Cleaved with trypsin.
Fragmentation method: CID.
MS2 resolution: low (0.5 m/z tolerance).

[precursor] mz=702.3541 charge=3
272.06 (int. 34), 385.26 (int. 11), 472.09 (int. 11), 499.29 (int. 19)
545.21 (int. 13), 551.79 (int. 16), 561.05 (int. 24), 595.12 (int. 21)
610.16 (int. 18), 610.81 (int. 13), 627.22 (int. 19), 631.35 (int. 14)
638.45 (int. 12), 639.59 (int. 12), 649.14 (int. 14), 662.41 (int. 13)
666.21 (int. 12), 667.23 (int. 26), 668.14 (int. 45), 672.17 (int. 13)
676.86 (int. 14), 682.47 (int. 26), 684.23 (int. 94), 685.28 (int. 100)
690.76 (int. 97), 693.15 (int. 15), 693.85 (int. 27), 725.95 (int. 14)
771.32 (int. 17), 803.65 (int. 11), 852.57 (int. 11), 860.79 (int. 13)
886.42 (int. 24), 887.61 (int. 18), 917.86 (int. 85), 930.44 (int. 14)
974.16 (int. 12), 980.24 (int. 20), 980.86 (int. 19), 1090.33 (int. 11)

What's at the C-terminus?
Arginine [R].

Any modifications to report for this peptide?
Yes, it carries methylthio (MMTS) blocking on C6.

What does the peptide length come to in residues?
Residues: 19.

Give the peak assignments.
  272.06 y2 +PR
  385.26 y3 +L
  499.29 y4 +N
  627.22 y6 +GA
  684.23 y7 +G
  771.32 y8 +S
  886.42 y9 +D
  631.35 y12^2 +YLV
  561.05 b9^2
  610.81 b10^2 +V
  668.14 b11^2 +D
  803.65 b15^2
  860.79 b16^2 +N
  917.86 b17^2 +L
  666.21 y7-18
  667.23 y7-17
  551.79 b9-18^2

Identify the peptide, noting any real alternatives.
ENKLPC[Methylthio]IYLVDSGGANLPR - secure

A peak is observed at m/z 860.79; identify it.
m/z 860.79 represents b16^2, namely the first 16 residues (ENKLPCIYLVDSGGAN), charge 2+.

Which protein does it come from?
Probable methylcrotonoyl-CoA carboxylase beta chain, mitochondrial (mccc-2, P34385, Caenorhabditis elegans), residues 207 to 225.

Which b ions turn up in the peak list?
b9, b10, b11, b15, b16 and b17.